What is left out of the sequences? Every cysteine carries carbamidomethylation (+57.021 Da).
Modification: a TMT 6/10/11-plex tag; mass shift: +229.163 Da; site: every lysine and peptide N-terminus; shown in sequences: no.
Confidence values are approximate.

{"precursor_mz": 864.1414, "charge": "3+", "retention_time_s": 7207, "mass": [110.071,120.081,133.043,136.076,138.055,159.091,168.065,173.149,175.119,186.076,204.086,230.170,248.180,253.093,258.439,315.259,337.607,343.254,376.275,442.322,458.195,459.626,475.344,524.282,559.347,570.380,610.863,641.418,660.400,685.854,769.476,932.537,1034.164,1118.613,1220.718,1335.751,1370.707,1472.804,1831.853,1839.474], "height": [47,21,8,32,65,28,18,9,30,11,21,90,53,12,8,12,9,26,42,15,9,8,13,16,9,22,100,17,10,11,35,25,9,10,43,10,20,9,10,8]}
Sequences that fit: {"LVQAQYWHDPIKESVYR": "99%"}
Elemental formula: C115[13C]8H186N28[15N]2O31
Calculated mass: 2589.4109 Da
Error: -3.3 ppm
Share of listed intensity explained: 64%
Protein match: Palmitoyl-protein thioesterase 1 (Ppt1, O88531)
Protein's organism: Mus musculus
Neutral mass: 2589.402 Da
Stretches of unproven order: P10-E13, S14-Y16
Matched peaks: 175.119 y1; 524.282 y4; 1220.718 y8; 610.863 y8++; 1335.751 y9; 1472.804 y10; 343.254 b1; 442.322 b2; 570.380 b3; 641.418 b4; 769.476 b5; 932.537 b6; 1118.613 b7; 1370.707 b9; 685.854 b9++; 315.259 a1; 253.093 int. HD; 110.071 imm. H; 136.076 imm. Y; 159.091 imm. W; 230.170 intact tag

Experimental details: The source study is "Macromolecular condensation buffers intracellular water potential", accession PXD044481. Sample species: Mus musculus. Sample details: material: primary lung fibroblasts; tmt channels: control, hypoosmotic, hyperosmotic, low temperature, high temperature (duplicates) mixed in one run. Digestion of the proteins employed trypsin. The measurements used Q Exactive as the mass spectrometer and HCD for fragmentation.